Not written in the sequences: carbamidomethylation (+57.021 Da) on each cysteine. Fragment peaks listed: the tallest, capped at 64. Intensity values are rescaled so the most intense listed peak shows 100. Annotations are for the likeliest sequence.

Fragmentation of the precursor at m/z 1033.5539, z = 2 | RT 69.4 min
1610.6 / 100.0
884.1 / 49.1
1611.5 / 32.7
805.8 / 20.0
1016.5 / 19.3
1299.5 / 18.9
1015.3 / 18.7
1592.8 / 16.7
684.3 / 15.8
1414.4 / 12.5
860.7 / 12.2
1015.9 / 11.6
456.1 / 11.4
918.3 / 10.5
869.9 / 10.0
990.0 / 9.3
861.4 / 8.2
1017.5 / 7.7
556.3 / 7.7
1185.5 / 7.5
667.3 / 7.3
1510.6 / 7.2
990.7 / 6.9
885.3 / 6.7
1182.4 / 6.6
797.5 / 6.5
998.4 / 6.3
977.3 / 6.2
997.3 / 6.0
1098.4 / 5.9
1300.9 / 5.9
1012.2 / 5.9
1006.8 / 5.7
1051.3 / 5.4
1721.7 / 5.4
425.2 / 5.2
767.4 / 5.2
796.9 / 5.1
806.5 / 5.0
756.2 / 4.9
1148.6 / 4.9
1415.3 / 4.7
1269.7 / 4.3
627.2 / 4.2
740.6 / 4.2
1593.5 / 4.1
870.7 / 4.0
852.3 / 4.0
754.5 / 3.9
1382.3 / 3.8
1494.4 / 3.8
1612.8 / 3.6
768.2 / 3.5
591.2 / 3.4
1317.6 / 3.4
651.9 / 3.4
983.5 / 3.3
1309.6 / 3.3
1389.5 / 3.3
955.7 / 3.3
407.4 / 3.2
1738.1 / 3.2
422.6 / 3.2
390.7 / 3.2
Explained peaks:
ion	m/z
y4	425.2
y6 +QM	684.3
y8 +SL	884.1
y9 +I	997.3
y10 +T	1098.4
y11 +S	1185.5
y12 +N	1299.5
y13 +D	1414.4
y15 +PV	1610.6
y15(2+)	805.8
y16(2+) +Q	869.9
b4	456.1
b7 +PVD	767.4
b11	1182.4
b14 +SLQ	1510.6
y6-17	667.3
y15-18	1592.8
y16-17	1721.7
y16-18(2+)	860.7
b10-18	1051.3
y13 M+1	1415.3
y15 M+1	1611.5
Best match: LTLQPVDNSTISLQMGTNK(+6.02) - confident, 99%
Modified residues: a heavy SILAC label on K19
Elemental formula: C81[13C]6H150N24O31S
Bond coverage: 11 of 18
From protein: Calponin-3 (Cnn3, Q9DAW9)
Observed mass: 2065.093 Da
Residues whose order the peaks leave open: L1-L3, P5-V6, S12-L13, G16-K19

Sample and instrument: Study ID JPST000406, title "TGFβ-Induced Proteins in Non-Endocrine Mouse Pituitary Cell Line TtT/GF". Taxon: Mus musculus. Sample details: strain: TtT/GF; material: cultured cells; silac mix: vehicle (light) and SB431542 TGFβ receptor I inhibitor (heavy); fraction: fraction 8. The proteins had been digested by trypsin. MS used: LTQ Orbitrap. Fragment tolerance: 0.5 m/z.